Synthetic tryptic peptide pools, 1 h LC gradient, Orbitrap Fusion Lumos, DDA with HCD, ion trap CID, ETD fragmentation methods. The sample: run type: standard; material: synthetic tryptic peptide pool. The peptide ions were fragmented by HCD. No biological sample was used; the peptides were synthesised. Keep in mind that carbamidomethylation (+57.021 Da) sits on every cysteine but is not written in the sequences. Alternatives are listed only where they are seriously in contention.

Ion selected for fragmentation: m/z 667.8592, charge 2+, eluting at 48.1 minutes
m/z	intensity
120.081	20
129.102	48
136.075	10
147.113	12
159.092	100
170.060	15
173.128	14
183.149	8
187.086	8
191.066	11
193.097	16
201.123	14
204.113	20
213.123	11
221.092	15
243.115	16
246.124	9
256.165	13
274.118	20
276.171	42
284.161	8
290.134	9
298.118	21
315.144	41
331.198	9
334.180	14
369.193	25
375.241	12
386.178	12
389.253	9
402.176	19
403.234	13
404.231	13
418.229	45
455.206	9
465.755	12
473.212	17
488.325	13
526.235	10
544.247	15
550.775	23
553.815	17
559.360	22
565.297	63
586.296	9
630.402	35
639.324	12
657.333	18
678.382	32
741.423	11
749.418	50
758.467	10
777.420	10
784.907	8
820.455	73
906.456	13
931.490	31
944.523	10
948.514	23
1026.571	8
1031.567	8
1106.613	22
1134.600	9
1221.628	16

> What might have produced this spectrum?
  ISWQAAIFKVGD (99%)

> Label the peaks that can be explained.
* 120.081 = immonium F
* 159.092 = immonium W
* 173.128 = a2
* 191.066 = y2
* 201.123 = b2
* 246.124 = SW-28 internal
* 256.165 = AAI internal
* 274.118 = SW internal
* 276.171 = FK internal
* 290.134 = y3
* 315.144 = WQ internal
* 369.193 = b3-18
* 375.241 = FKV internal
* 386.178 = WQA internal
* 389.253 = IFK internal
* 402.176 = SWQ internal
* 403.234 = AAIF internal
* 418.229 = y4
* 465.755 = y9-18^2
* 473.212 = SWQA internal
* 488.325 = IFKV internal
* 565.297 = y5
* 586.296 = b5
* 639.324 = b6-18
* 657.333 = b6
* 678.382 = y6
* 749.418 = y7
* 820.455 = y8
* 931.490 = y9-17
* 948.514 = y9
* 1134.600 = y10
* 1221.628 = y11

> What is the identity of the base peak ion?
The ion observed at m/z 159.092 is immonium W. It represents the immonium ion of tryptophan.

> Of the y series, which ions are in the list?
y2, y3, y4, y5, y6, y7, y8, y9, y10 and y11.